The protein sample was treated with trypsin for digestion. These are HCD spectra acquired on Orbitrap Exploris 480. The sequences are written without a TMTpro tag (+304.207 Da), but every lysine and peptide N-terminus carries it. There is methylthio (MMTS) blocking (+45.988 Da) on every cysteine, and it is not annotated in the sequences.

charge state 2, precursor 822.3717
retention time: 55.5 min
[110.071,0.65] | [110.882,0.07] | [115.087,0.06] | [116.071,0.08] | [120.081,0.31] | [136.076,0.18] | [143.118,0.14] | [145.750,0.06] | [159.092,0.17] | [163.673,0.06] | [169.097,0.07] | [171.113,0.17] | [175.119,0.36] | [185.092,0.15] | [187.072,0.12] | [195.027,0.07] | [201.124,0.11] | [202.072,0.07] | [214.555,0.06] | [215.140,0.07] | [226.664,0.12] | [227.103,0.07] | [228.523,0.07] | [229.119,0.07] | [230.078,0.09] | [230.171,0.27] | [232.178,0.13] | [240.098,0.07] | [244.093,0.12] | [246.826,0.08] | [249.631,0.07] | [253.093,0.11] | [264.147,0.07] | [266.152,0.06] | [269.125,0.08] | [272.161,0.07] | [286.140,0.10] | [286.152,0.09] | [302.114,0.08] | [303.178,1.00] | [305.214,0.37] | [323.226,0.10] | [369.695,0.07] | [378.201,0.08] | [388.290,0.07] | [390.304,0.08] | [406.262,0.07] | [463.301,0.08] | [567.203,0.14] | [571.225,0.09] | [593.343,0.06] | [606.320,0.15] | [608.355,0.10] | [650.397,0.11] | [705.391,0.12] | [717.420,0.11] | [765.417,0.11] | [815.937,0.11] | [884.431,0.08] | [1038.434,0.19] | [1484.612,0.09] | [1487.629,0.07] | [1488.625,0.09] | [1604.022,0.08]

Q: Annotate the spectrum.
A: y1 = 175.119 | y2 = 303.178 | y4 = 567.203 | y9 = 1038.434 | b2 = 606.320 | b3 = 705.391 | y2-NH3 = 286.152 | a1 = 463.301 | imm(W) = 159.092 | intact tag = 305.214

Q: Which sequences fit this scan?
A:
* WDVLSGDCDQR - 0.99